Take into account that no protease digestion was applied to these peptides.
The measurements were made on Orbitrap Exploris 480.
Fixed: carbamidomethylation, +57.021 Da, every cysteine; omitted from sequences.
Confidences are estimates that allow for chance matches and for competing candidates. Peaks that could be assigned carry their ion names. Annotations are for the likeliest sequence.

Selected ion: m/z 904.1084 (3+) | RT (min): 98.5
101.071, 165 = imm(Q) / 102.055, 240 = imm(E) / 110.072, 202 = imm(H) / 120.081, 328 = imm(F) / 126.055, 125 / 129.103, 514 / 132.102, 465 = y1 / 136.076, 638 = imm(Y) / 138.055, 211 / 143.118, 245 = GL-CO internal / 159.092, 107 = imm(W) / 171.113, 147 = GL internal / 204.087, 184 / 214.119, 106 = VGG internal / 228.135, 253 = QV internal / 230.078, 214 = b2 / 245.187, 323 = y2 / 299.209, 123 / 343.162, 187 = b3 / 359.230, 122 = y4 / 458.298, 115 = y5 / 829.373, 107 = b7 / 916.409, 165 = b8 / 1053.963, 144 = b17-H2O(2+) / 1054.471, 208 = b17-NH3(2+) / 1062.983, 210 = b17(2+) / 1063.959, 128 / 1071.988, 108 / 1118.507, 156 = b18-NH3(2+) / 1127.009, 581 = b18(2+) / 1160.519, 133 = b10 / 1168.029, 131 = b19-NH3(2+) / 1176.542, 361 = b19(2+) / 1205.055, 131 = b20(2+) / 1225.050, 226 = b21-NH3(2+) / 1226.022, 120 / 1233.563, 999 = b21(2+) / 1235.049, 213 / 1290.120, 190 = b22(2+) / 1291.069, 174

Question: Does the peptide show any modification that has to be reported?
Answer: Modifications to report: none.

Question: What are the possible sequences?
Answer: NDLEDKNSPFYYDWHSLQVGGLI (prob. 90%)